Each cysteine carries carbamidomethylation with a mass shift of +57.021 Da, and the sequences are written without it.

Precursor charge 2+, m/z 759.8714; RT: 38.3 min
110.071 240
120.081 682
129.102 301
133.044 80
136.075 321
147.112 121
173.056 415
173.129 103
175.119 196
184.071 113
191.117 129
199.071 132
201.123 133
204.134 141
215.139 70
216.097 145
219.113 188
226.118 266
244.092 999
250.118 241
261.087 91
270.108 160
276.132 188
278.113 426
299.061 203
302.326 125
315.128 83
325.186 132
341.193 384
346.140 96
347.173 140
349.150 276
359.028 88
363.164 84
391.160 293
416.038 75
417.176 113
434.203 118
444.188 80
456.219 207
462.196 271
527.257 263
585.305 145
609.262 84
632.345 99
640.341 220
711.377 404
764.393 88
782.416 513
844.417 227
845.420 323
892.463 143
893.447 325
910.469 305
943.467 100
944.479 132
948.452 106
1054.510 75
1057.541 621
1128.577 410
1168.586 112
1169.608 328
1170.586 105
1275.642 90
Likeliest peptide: DGAFAFQAALADHGK
Posterior probability: 0.99
PTMs: none
Molecular formula: C68H99N19O21
Calculated monoisotopic mass: 1517.7263 Da
Mass error: +1.3 ppm
Explained intensity: 61%
Bond coverage: 13 of 14
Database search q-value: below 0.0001
From protein: NECAP PHear domain-containing protein (QR46_1188, A0A132NXN0)
Protein's organism: Giardia duodenalis
What each peak is: 244.092 b3 | 120.081 immonium F | 1057.541 y10 | 782.416 y8 | 173.056 b2 | 1128.577 y11 | 711.377 y7 | 341.193 y3 | 893.447 y9-NH3 | 910.469 y9 | 129.102 y1-H2O | 391.160 b4 | 462.196 b5 | 527.257 y5 | 110.071 immonium H | 640.341 y6 | 456.219 y4 | 219.113 AF internal | 276.132 FQ internal | 216.097 a3 | 892.463 y9-H2O | 204.134 y2 | 347.173 AFQ internal | 191.117 AF-CO internal | 147.112 y1 | 434.203 a5 | 1275.642 y12 | 363.164 a4 | 609.262 b6 | 444.188 b5-H2O

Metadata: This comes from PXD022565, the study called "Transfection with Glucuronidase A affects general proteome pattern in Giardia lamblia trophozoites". The specimen is from Giardia duodenalis assemblage B. Sample details: strain: WBC6; material: trophozoites; genotype: wild type (untransfected); medium: modified TYI-S-33. The protease here was trypsin. The mass spectrometer used was Q Exactive HF, with HCD as the fragmentation method.